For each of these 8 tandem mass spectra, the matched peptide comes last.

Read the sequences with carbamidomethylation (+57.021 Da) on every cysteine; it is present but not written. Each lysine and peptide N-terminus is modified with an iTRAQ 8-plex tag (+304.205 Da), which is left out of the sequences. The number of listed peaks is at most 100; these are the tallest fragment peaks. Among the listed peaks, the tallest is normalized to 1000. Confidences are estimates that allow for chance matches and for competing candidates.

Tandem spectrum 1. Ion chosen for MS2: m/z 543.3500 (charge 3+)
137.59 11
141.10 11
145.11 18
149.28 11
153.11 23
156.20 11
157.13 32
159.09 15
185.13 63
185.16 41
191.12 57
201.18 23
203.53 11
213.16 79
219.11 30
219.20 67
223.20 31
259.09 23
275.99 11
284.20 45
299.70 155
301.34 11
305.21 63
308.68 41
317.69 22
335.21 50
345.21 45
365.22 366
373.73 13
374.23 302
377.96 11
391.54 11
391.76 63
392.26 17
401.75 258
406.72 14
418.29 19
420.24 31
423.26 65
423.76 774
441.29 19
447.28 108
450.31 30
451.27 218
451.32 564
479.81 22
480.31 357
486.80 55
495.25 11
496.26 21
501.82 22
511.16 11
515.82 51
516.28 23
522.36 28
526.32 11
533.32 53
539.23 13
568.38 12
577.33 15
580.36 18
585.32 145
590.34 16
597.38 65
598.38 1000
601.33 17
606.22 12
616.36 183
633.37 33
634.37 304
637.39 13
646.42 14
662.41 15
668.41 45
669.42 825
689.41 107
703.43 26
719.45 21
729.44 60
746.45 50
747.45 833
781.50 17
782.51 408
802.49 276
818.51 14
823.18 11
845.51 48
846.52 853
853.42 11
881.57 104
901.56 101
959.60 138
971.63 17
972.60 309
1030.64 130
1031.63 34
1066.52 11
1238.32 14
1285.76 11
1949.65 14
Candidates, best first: {"DLTIVLAFK": "99%"}
Error: +6.9 ppm | From protein: Uncharacterized protein (PTTT1_LOCUS1155, A0A8J9SX38) | Measured neutral mass: 1627.028 Da
What each peak is:
157.13  int. LA-CO
185.13  int. LA
185.16  int. IV-CO
191.12  int. AF-CO
213.16  int. IV
219.11  int. AF
284.20  int. VLA
299.70  y(2)^2
305.21  whole tag
335.21  y(3)^2
391.76  y(4)^2
420.24  b(1)
441.29  y(5)^2
451.32  y(1)
533.32  b(2)
598.38  y(2)
616.36  b(3)-H2O
634.37  b(3)
669.42  y(3)
729.44  b(4)-H2O
747.45  b(4)
782.51  y(4)
846.52  b(5)
881.57  y(5)
959.60  b(6)
1030.64  b(7)

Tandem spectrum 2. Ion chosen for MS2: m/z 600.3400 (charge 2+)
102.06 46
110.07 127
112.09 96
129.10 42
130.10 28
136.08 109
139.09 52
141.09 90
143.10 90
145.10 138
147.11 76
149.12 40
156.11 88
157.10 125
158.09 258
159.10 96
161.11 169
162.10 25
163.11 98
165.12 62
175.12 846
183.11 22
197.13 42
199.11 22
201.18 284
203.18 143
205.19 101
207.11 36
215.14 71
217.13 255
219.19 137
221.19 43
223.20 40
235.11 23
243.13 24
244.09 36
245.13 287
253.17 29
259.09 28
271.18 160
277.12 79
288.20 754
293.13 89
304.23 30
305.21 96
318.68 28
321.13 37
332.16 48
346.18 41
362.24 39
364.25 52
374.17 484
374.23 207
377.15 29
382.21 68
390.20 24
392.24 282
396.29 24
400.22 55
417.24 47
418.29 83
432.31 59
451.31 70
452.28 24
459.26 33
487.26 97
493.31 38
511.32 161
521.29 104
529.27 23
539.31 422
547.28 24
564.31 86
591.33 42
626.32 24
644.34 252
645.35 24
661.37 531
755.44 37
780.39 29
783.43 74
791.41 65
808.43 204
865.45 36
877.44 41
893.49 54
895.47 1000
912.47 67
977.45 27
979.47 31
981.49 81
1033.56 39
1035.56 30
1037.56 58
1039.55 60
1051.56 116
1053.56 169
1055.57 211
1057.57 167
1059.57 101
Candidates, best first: {"SFPFELR": "99%"}
Error: +0.1 ppm | From protein: NADH dehydrogenase subunit 11 (nad11-b, F1DGQ3) | Measured neutral mass: 1198.665 Da
What each peak is:
102.06  imm E
112.09  imm R-NH3
158.09  y(1)-NH3
175.12  y(1)
271.18  y(2)-NH3
288.20  y(2)
305.21  whole tag
364.25  a(1)
374.17  int. PFE
392.24  b(1)
400.22  y(3)-NH3
417.24  y(3)
487.26  int. PFEL
511.32  a(2)
539.31  b(2)
547.28  y(4)-NH3
564.31  y(4)
591.33  precursor-H2O^2
644.34  y(5)-NH3
661.37  y(5)
783.43  b(4)
791.41  y(6)-NH3
808.43  y(6)
912.47  b(5)

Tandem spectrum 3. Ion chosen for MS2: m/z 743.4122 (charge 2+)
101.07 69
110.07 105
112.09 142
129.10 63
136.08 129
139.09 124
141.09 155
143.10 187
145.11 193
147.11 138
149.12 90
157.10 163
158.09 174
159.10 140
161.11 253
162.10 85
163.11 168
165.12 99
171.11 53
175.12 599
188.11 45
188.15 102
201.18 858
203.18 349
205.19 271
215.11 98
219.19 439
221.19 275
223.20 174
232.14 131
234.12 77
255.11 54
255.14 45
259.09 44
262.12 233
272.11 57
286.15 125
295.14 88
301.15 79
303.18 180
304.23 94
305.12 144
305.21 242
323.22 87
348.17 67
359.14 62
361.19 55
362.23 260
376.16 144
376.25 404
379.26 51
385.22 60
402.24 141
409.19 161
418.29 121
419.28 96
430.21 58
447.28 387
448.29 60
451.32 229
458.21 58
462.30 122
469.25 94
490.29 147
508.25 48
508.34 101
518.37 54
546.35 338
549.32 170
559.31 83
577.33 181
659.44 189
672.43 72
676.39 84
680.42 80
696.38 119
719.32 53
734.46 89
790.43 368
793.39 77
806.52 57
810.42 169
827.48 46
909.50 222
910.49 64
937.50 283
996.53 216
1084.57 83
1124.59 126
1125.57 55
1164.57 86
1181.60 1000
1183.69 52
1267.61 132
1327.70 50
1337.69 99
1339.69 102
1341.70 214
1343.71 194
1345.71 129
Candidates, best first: {"GQSVNFFVAGR": "99%"}
Error: +3.8 ppm | From protein: Uncharacterized protein (PHATRDRAFT_50026, B7GCN8) | Measured neutral mass: 1484.810 Da
What each peak is:
101.07  imm Q
112.09  imm R-NH3
158.09  y(1)-NH3
175.12  y(1)
215.11  y(2)-NH3
232.14  y(2)
286.15  y(3)-NH3
303.18  y(3)
362.23  b(1)
385.22  y(4)-NH3
402.24  y(4)
409.19  int. NFF
462.30  a(2)
490.29  b(2)
508.25  int. VNFF
549.32  y(5)
559.31  b(3)-H2O
577.33  b(3)
676.39  b(4)
696.38  y(6)
790.43  b(5)
793.39  y(7)-NH3
810.42  y(7)
909.50  y(8)
937.50  b(6)
996.53  y(9)
1084.57  b(7)
1124.59  y(10)

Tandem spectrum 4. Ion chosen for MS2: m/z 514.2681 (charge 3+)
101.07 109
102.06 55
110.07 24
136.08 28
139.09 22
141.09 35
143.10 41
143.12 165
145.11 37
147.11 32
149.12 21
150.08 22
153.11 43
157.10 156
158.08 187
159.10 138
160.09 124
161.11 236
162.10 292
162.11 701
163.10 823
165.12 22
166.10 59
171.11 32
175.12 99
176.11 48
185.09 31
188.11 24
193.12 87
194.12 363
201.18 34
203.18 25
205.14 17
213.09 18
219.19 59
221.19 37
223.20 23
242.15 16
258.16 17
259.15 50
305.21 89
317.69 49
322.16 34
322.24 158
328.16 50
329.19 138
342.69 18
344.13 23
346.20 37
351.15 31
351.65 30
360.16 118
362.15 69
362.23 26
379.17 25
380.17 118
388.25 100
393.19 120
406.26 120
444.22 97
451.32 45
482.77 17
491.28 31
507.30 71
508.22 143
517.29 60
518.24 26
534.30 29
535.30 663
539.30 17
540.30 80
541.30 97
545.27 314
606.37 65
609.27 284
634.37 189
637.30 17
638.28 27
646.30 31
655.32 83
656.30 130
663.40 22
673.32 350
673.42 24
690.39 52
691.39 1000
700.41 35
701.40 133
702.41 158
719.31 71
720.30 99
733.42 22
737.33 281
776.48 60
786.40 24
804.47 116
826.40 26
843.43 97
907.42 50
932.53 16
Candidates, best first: {"TEVGIQTDAM(ox)R": "99%"}
Error: -2.9 ppm | From protein: Uncharacterized protein (PTTT1_LOCUS49946, A0A8J9X9R7) | Measured neutral mass: 1539.782 Da
What each peak is:
101.07  imm Q
102.06  imm E
175.12  y(1)
258.16  y(2)-CH4SO
305.21  whole tag
322.16  y(2)
329.19  y(3)-CH4SO
360.16  y(6)-H2O^2
393.19  y(3)
406.26  b(1)
444.22  y(4)-CH4SO
507.30  a(2)
508.22  y(4)
517.29  b(2)-H2O
535.30  b(2)
545.27  y(5)-CH4SO
606.37  a(3)
609.27  y(5)
634.37  b(3)
663.40  a(4)
673.32  y(6)-CH4SO
691.39  b(4)
719.31  y(6)-H2O
720.30  y(6)-NH3
737.33  y(6)
776.48  a(5)
804.47  b(5)
843.43  y(8)-CH4SO
907.42  y(8)
932.53  b(6)

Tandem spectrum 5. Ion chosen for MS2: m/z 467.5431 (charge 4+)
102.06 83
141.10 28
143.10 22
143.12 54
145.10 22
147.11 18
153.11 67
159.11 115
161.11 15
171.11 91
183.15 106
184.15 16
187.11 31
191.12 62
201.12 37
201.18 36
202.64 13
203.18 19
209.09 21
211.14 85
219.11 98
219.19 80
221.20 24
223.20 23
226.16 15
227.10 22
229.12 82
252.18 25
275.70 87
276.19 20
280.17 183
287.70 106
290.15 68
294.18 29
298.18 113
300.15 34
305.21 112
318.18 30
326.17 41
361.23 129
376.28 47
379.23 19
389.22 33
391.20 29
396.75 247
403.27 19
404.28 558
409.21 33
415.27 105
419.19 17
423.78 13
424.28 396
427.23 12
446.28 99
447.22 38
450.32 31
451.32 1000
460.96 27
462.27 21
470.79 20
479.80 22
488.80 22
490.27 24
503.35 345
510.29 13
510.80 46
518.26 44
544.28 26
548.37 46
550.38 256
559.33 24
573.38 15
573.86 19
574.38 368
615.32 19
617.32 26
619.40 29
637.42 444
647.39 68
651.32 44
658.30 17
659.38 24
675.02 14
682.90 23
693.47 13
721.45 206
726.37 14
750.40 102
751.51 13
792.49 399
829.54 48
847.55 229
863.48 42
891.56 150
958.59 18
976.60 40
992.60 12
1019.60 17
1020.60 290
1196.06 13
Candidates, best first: {"VVAFAVEPLSVK": "99%"}
Error: -0.4 ppm | From protein: Transmembrane 9 superfamily member (PHATR_25752, B5Y536) | Measured neutral mass: 1866.143 Da
What each peak is:
102.06  imm E
143.12  int. VA-CO
159.11  int. SV-CO
171.11  int. VA
183.15  int. PL-CO
187.11  int. SV
191.12  int. AF-CO
201.12  int. LS
209.09  int. EP-H2O
211.14  int. PL
219.11  int. AF
227.10  int. EP
229.12  int. VE
275.70  y(2)^2
280.17  int. PLS-H2O
290.15  int. AFA
298.18  int. PLS
300.15  int. AVE
305.21  whole tag
318.18  int. VAF
326.17  int. VEP
376.28  a(1)
389.22  int. VAFA
404.28  b(1)
415.27  y(5)-H2O^2
424.28  y(5)^2
447.22  int. FAVE
451.32  y(1)
488.80  y(6)^2
503.35  b(2)
550.38  y(2)
574.38  b(3)
619.40  y(3)-H2O
637.42  y(3)
647.39  y(9)^2
682.90  y(10)^2
721.45  b(4)
792.49  b(5)
829.54  y(5)-H2O
847.55  y(5)
891.56  b(6)
958.59  y(6)-H2O
976.60  y(6)
992.60  a(7)
1020.60  b(7)

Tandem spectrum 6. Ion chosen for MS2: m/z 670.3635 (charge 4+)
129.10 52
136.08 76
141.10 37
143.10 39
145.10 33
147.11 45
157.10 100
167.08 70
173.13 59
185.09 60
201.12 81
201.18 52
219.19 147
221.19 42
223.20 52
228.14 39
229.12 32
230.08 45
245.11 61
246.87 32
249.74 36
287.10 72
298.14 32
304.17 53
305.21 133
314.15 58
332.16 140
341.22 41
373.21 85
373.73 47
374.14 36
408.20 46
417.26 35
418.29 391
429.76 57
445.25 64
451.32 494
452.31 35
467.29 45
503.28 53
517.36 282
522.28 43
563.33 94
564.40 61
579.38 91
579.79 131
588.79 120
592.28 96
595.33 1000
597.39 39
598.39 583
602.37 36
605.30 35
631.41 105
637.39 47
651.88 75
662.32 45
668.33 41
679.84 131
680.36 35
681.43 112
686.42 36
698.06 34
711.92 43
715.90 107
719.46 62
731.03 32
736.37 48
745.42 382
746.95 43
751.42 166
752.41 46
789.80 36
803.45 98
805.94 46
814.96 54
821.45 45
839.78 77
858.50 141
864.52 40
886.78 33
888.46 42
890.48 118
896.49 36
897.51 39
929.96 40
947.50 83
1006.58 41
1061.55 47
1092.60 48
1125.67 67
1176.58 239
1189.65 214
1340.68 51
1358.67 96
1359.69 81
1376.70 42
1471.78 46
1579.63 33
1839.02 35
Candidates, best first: {"LVNDGSGNDISIPSFLM(ox)FK": "99%"}
Error: +0.1 ppm | From protein: PA domain-containing protein (PHATRDRAFT_46131, B7G059) | Measured neutral mass: 2677.425 Da
What each peak is:
157.10  int. PS-CO
167.08  int. PS-H2O
173.13  int. IS-CO
185.09  int. PS
201.12  int. IS
230.08  int. ND
287.10  int. NDG
305.21  whole tag
314.15  int. PSF-H2O
332.16  int. PSF
341.22  y(3)-CH4SO^2
373.21  y(3)^2
418.29  b(1)
429.76  y(4)^2
445.25  int. IPSF
451.32  y(1)
517.36  b(2)
563.33  y(7)-CH4SO^2
592.28  int. PSFLM(ox)
595.33  y(7)^2
598.39  y(2)
631.41  b(3)
651.88  y(8)^2
745.42  y(3)
803.45  b(5)
858.50  y(4)
890.48  b(6)
947.50  b(7)
1061.55  b(8)
1092.60  y(6)
1176.58  b(9)
1189.65  y(7)
1358.67  b(11)-H2O
1376.70  b(11)
1471.78  b(12)-H2O

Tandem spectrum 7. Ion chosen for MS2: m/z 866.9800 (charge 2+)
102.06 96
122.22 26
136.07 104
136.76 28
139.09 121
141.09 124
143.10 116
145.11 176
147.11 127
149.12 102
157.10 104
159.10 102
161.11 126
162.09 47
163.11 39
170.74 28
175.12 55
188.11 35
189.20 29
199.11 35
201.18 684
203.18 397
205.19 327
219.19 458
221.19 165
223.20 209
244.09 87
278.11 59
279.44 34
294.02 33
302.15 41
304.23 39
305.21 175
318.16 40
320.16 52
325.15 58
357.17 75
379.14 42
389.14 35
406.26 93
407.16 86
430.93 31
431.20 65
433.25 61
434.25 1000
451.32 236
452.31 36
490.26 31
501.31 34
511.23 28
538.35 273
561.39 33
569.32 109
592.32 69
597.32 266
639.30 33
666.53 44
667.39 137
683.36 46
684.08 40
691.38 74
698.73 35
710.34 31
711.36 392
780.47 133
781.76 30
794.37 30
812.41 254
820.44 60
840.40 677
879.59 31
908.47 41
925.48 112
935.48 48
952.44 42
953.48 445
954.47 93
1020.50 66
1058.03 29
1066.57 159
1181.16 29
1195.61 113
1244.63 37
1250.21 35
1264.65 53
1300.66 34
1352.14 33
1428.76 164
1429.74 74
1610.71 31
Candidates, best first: {"EYNELLESK": "99%"}
Error: -2.9 ppm | From protein: Cytosol aminopeptidase domain-containing protein (PTTT1_LOCUS52134, A0A8J9XCY1) | Measured neutral mass: 1731.945 Da
What each peak is:
102.06  imm E
136.07  imm Y
357.17  int. NEL
389.14  int. YNE-H2O
406.26  a(1)
407.16  int. YNE
434.25  b(1)
451.32  y(1)
538.35  y(2)
569.32  a(2)
597.32  b(2)
667.39  y(3)
683.36  a(3)
711.36  b(3)
780.47  y(4)
812.41  a(4)
840.40  b(4)
925.48  a(5)
953.48  b(5)
1066.57  b(6)
1195.61  b(7)

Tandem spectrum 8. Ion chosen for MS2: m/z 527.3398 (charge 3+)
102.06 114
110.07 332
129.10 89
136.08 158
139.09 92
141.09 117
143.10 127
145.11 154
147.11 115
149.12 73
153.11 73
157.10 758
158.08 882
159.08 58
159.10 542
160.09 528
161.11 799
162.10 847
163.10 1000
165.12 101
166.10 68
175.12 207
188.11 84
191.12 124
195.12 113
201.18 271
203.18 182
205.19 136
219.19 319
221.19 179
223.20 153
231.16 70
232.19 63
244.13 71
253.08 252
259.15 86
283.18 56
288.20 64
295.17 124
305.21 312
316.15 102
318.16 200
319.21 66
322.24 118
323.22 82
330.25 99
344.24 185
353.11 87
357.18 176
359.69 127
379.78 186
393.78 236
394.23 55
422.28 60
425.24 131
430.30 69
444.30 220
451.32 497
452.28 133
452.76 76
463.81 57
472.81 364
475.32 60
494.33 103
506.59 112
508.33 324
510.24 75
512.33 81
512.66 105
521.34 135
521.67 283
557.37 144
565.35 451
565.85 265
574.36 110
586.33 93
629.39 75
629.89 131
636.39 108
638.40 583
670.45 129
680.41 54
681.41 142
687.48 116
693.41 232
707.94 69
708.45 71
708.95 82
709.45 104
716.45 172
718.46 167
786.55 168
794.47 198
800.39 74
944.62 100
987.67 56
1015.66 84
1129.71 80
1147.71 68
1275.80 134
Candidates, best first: {"RILVTGANK": "99%"}
Error: -3.5 ppm | From protein: Uncharacterized protein (PTTT1_LOCUS10964, A0A8J9SHA4) | Measured neutral mass: 1578.998 Da
What each peak is:
231.16  b(1)^2
283.18  y(2)^2
305.21  whole tag
344.24  b(3)^2
393.78  b(4)^2
444.30  b(5)^2
451.32  y(1)
463.81  b(6)-H2O^2
472.81  b(6)^2
508.33  b(7)^2
521.34  precursor-H2O^3
521.67  precursor-NH3^3
557.37  b(2)-NH3
565.35  y(2)
636.39  y(3)
670.45  b(3)-NH3
687.48  b(3)
693.41  y(4)
786.55  b(4)
794.47  y(5)
944.62  b(6)
1015.66  b(7)
1129.71  b(8)

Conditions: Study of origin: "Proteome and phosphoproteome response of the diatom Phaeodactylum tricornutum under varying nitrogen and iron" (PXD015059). The sample comes from Phaeodactylum tricornutum. Digest: trypsin. MS instrument: LTQ Orbitrap Velos.